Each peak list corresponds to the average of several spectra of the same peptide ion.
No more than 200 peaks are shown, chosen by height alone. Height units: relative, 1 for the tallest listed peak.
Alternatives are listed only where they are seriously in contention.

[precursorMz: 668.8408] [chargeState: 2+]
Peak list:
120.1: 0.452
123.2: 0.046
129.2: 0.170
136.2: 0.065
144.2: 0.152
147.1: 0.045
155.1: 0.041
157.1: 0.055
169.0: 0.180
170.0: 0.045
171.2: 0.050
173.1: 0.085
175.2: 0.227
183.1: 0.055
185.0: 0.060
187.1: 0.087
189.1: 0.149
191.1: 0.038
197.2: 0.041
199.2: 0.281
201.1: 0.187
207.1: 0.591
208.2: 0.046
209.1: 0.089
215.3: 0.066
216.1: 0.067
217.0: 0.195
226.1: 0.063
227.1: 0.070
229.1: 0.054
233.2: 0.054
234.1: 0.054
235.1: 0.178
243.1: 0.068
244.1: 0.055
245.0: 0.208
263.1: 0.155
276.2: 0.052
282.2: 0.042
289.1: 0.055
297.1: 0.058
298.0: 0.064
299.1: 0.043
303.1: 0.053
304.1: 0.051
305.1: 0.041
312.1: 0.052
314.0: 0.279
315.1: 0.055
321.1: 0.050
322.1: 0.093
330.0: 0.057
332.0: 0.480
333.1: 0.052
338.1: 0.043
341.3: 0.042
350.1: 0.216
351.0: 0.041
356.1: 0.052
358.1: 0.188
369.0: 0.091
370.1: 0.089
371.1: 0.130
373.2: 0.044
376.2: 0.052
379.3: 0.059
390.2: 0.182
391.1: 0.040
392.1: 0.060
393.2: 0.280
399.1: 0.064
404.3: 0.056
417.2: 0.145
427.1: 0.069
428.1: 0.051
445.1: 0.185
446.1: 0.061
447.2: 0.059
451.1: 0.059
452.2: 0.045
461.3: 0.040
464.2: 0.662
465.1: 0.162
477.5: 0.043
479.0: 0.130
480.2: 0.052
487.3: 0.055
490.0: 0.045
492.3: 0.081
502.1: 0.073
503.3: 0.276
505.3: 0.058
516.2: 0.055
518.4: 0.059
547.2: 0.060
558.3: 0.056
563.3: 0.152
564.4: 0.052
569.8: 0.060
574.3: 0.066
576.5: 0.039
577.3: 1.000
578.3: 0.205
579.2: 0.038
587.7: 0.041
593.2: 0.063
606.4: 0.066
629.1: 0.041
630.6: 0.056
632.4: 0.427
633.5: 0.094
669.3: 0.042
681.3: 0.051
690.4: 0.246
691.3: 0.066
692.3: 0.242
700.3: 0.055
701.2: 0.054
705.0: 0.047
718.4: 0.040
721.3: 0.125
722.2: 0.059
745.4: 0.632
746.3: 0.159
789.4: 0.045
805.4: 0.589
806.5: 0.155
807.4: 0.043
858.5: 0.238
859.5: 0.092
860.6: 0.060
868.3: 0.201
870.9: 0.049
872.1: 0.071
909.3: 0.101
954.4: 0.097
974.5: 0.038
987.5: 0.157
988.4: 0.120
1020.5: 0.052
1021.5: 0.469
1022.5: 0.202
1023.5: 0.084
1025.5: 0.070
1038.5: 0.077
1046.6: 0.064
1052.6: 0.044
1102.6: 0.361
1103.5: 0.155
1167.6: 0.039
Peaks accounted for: 175.2 (y1 +R), 303.1 (y2 +Q), 390.2 (y3 +S), 503.3 (y4 +L), 632.4 (y5 +E), 745.4 (y6 +L), 858.5 (y7 +L), 987.5 (y8 +E), 1102.6 (y9 +D), 235.1 (b2 +SF), 350.1 (b3 +D), 479.0 (b4 +E), 157.1 (y1-H2O), 332.0 (b3-H2O), 574.3 (b5-H2O), 207.1 (a2), 322.1 (a3), 120.1 (immonium F), 351.0 (b3 M+1), 391.1 (y3 M+1), 480.2 (b4 M+1), 633.5 (y5 M+1), 746.3 (y6 M+1), 859.5 (y7 M+1), 988.4 (y8 M+1), 1103.5 (y9 M+1)
Top candidate: SFDELLELSQR
Chance of being right: 0.99
Could also be: none
PTMs: none | Formula: C58H93N15O21 | Calculated mass: 1335.6670 Da | Intensity explained: 30% | Bonds covered: 9 of 10 | Residues whose order the peaks leave open: S1-F2

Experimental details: The sample comes from Zea mays. Peptides were fragmented with HCD. Low-resolution MS/MS; allow 0.5 m/z on fragment masses.